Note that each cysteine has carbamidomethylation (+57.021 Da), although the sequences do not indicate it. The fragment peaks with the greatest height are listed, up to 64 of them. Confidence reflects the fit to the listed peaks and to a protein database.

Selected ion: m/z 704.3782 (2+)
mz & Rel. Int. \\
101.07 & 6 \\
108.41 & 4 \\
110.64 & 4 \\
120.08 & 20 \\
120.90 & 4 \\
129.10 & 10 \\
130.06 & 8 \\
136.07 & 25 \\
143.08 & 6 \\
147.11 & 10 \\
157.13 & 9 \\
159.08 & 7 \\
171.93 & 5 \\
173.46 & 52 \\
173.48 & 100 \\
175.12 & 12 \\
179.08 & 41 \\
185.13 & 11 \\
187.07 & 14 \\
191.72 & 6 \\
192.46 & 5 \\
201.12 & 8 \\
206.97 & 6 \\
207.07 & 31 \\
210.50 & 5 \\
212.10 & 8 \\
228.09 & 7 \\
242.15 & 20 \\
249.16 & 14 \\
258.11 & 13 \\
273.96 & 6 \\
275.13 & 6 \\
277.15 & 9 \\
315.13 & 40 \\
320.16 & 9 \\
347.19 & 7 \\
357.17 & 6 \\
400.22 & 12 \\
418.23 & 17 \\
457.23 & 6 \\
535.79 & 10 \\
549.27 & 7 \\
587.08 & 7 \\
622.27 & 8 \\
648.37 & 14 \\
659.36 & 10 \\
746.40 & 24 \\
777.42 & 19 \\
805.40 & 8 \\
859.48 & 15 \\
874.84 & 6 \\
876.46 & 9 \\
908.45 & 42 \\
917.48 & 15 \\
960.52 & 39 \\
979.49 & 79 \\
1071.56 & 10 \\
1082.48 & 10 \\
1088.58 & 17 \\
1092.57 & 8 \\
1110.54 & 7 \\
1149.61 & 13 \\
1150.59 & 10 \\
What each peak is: 101.07 -> imm(Q) | 129.10 -> y1-H2O | 136.07 -> imm(Y) | 147.11 -> y1 | 179.08 -> a1 | 207.07 -> b1 | 320.16 -> b2 | 347.19 -> y3 | 400.22 -> y4-H2O | 418.23 -> y4 | 535.79 -> y10-H2O²⁺ | 746.40 -> y7 | 859.48 -> y8 | 960.52 -> y9 | 1071.56 -> y10-NH3 | 1088.58 -> y10
Top hit: (carb)-YLQTLNTIAAEK
Est. probability: 85%
PTMs: carbamylation on the N-terminus; Formula: C62H102N16O21; Monoisotopic mass: 1406.7405 Da; Intensity explained: 29%; Bond coverage: 8 of 11; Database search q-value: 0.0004

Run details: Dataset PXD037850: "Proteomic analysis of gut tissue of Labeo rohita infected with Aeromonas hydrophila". The material is from Labeo rohita. The sample: material: intestine tissue; treatment: vehicle (PBS injection); time: 48 hours post infection. Proteins were digested with trypsin. Tandem mass spectra were obtained on Orbitrap Fusion by means of HCD fragmentation.